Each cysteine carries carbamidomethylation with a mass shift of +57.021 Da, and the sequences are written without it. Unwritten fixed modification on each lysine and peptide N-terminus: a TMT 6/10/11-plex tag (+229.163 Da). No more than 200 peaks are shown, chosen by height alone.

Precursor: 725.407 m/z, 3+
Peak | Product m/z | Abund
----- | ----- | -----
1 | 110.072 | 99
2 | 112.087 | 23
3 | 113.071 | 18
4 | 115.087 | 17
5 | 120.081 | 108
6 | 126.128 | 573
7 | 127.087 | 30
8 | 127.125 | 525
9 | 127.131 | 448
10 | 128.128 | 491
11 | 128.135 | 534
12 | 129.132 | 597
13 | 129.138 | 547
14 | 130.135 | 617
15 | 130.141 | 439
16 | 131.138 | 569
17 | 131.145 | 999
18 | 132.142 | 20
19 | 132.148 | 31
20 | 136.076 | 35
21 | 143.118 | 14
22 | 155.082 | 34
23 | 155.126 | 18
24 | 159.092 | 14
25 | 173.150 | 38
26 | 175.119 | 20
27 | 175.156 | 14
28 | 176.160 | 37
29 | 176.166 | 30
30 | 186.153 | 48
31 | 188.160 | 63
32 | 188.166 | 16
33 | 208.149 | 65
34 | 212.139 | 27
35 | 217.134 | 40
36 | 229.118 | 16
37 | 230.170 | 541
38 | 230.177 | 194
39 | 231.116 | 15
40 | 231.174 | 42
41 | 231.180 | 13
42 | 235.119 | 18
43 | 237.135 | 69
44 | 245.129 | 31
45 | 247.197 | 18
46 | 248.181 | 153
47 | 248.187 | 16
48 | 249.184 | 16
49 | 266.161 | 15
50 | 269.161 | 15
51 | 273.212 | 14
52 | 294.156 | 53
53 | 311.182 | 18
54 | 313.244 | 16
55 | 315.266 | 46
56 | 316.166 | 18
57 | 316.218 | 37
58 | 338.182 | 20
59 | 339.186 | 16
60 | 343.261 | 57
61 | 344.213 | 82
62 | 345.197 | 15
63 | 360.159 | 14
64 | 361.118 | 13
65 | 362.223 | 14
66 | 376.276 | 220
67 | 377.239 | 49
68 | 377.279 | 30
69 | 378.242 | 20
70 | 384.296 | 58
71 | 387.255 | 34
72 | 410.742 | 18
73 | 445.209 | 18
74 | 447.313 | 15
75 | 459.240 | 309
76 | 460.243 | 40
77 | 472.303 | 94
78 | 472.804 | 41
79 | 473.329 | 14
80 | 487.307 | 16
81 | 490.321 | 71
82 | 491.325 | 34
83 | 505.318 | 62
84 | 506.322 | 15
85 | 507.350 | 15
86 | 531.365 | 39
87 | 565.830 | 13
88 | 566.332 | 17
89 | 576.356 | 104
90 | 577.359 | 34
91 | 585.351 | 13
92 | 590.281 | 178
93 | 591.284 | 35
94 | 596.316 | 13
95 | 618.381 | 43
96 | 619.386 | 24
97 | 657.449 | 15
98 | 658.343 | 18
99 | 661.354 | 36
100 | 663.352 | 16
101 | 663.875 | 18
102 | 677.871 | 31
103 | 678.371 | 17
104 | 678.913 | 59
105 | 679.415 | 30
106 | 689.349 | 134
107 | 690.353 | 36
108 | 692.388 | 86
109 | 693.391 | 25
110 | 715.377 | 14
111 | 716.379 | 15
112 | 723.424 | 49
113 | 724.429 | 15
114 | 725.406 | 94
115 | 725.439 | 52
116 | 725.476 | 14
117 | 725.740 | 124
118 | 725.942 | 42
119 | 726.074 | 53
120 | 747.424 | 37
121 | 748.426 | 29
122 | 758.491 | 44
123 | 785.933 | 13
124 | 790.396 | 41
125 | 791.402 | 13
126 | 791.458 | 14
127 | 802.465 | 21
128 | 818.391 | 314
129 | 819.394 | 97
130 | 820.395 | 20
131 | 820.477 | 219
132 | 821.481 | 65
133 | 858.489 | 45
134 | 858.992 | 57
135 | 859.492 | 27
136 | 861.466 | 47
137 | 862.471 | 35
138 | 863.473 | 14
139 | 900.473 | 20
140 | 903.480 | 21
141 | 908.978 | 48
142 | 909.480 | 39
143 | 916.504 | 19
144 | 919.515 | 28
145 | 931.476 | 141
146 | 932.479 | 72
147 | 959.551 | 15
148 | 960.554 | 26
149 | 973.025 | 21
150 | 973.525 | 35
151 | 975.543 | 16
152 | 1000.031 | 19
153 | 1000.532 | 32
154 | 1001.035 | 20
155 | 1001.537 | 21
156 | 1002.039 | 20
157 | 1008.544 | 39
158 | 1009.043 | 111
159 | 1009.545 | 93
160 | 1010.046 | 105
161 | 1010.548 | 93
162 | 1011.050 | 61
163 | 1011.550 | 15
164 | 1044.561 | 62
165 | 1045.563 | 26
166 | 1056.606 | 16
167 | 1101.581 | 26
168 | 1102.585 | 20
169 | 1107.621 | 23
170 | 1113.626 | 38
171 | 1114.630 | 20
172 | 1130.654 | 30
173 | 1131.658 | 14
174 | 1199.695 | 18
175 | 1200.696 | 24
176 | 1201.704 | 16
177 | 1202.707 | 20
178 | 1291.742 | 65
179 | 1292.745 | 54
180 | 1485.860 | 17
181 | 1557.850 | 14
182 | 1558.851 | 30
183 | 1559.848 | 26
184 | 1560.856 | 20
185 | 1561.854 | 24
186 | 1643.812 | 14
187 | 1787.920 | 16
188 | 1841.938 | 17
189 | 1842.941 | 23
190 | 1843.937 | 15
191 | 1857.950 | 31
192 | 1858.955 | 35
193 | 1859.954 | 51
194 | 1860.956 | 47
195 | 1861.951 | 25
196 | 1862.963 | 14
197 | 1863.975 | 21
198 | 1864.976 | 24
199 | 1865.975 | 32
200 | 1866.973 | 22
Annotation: 376.276 [y1 +K]; 505.318 [y2 +E]; 576.356 [y3 +A]; 723.424 [y4 +F]; 820.477 [y5 +P]; 410.742 [y5^2+]; 1130.654 [y8 +GPR]; 565.830 [y8^2+]; 678.913 [y10^2+ +LL]; 1485.860 [y11 +E]; 858.489 [y13^2+ +MV]; 344.213 [b1 +N]; 459.240 [b2 +D]; 590.281 [b3 +M]; 689.349 [b4 +V]; 818.391 [b5 +E]; 931.476 [b6 +L]; 1044.561 [b7 +L]; 1101.581 [b8 +G]; 677.871 [b10^2+ +PR]; 487.307 [y2-H2O]; 802.465 [y5-H2O]; 959.551 [y6-NH3]; 1056.606 [y7-NH3]; 1113.626 [y8-NH3]; 316.218 [a1]; 661.354 [a4]; 790.396 [a5]; 903.480 [a6]; 725.406 [precursor^3+]; 311.182 [int. GPR]; 316.166 [int. PFA]; 360.159 [int. MVE]; 445.209 [int. PFAE]; 112.087 [R-NH3 immonium]; 120.081 [F immonium]; 230.170 [whole tag]; 126.128 [reporter ion]; 127.125 [reporter ion]; 127.131 [reporter ion]; 128.128 [reporter ion]; 128.135 [reporter ion]; 129.132 [reporter ion]; 129.138 [reporter ion]; 130.135 [reporter ion]; 130.141 [reporter ion]; 131.138 [reporter ion]; 131.145 [reporter ion]; 132.142 [reporter ion 13C]; 132.148 [reporter ion 13C]; 231.174 [whole tag 13C]; 377.279 [y1 13C]; 460.243 [b2 13C]; 506.322 [y2 13C]; 566.332 [y8^2+ 13C]; 577.359 [y3 13C]; 591.284 [b3 13C]; 678.371 [b10^2+ 13C]; 679.415 [y10^2+ 13C]; 690.353 [b4 13C]; 724.429 [y4 13C]; 725.740 [precursor^3+ 13C]; 726.074 [precursor^3+ 13C2]; 791.402 [a5 13C]; 819.394 [b5 13C]; 820.395 [b5 13C2]; 821.481 [y5 13C]; 858.992 [y13^2+ 13C]; 859.492 [y13^2+ 13C2]; 932.479 [b6 13C]; 1045.563 [b7 13C]; 1102.585 [b8 13C]; 1114.630 [y8-NH3 13C]; 1131.658 [y8 13C]
Ranked matches:
* NDMVELLGPRPFAEK | 99%
PTMs: only the fixed ones
Elemental formula: C92[13C]8H162N22[15N]2O27S
Calculated mass: 2173.1971 Da
Explained intensity: 71%
Bond coverage: 13 of 14
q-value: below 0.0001
Precursor neutral mass: 2173.199 Da
Residues the ladder does not order: P9-R10

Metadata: The biological material was derived from Homo sapiens. Experimental condition: run type: fraction series; material: cells; fraction: 6. Proteins were subjected to digestion with trypsin. Instrument = Q Exactive HF; fragmentation = HCD.